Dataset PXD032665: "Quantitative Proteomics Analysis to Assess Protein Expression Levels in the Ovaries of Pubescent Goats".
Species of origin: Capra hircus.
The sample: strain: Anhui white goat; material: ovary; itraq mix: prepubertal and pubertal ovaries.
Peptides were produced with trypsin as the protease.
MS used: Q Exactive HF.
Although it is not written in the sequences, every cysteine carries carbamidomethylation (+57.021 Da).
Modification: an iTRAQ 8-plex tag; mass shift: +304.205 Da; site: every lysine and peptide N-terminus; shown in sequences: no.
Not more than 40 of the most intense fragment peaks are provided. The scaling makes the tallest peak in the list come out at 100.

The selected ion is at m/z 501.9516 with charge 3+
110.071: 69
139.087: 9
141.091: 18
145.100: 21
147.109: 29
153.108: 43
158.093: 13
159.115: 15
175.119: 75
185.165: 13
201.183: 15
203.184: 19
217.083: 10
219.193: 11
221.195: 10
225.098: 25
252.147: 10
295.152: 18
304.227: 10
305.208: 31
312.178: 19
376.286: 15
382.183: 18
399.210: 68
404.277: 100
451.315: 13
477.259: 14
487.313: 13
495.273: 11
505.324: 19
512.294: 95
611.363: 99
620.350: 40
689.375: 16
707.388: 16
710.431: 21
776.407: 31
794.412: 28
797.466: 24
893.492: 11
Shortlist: {"VTN[Deamidated]SSVVISHR": 0.98}
Mods: deamidation on N3
Mass error: -2.0 ppm
Bonds covered: 10 of 10
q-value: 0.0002
Protein match: F-box protein 6 (FBXO6, A0A452EXH9)
Position in protein: 243-253
Species: Capra hircus
Order taken from the database: none
What each peak is: 110.07 = imm H, 158.09 = y1-NH3, 175.12 = y1, 217.08 = TN[Deamidated] internal, 225.10 = SH internal, 295.15 = y2-NH3, 312.18 = y2, 376.29 = a1, 382.18 = y3-NH3, 399.21 = y3, 404.28 = b1, 487.31 = b2-H2O, 495.27 = y4-NH3, 505.32 = b2, 512.29 = y4, 611.36 = y5, 620.35 = b3, 689.38 = b4-H2O, 707.39 = b4, 710.43 = y6, 776.41 = b5-H2O, 794.41 = b5, 797.47 = y7, 893.49 = b6